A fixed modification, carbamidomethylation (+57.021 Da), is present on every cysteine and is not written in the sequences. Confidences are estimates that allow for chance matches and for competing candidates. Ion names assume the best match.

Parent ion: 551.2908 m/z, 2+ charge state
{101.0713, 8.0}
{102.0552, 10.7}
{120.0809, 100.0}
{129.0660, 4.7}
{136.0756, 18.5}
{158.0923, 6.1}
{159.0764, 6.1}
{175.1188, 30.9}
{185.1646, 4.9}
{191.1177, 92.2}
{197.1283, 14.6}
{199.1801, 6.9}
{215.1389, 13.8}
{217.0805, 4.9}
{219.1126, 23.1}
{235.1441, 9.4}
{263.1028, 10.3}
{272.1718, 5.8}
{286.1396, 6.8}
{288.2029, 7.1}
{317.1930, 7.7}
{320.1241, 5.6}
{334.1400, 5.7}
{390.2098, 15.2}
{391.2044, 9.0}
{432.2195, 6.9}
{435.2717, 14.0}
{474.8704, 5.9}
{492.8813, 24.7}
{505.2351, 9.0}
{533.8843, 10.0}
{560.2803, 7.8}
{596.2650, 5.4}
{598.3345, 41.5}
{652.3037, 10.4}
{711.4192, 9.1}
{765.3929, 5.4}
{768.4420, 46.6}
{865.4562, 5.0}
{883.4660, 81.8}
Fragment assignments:
- F immonium, 120.0809
- a2, 191.1177
- y7, 883.4660
- y6, 768.4420
- y4, 598.3345
- y1, 175.1188
- b2, 219.1126
- Y immonium, 136.0756
- y3, 435.2717
- int FD, 263.1028
- y5, 711.4192
- y2, 288.2029
- int DGL, 286.1396
- y1-NH3, 158.0923
- b3, 334.1400
- int FDG, 320.1241
- y7-H2O, 865.4562
Candidates:
1) AFDGLYFLR [99%]
Mods: none | Elemental formula: C54H76N12O13 | Monoisotopic mass: 1100.5655 Da | Mass error: +1.4 ppm | Bonds covered: 7 of 8 | Protein: Intelectin-1 (ITLN1, Q8WWA0) | Taxon: Homo sapiens | Precursor neutral mass: 1100.567 Da | Residues the ladder does not order: A1-F2

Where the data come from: The sample was sourced from Homo sapiens. The sample: material: colorectal tissue, microdissected cells (FFPE); clinical group: adenoma. Fragmentation = HCD.